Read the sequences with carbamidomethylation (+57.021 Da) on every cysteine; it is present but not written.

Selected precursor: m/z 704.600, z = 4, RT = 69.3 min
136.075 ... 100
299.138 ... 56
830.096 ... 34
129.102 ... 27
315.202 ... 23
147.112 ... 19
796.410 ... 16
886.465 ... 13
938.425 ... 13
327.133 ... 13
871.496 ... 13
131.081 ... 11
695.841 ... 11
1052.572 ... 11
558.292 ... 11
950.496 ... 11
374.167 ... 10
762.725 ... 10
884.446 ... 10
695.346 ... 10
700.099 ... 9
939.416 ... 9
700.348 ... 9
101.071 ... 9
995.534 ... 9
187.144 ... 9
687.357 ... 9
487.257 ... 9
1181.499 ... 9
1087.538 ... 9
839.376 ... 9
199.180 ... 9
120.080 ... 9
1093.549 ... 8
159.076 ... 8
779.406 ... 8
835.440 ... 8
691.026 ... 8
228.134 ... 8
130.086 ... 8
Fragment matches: none
Ranking: none found
Observed mass: 2814.371 Da

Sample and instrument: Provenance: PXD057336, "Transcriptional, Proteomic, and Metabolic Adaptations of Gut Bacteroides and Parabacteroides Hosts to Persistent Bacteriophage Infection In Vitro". Protease used: trypsin. How were the spectra acquired? On Orbitrap Exploris 480, using HCD.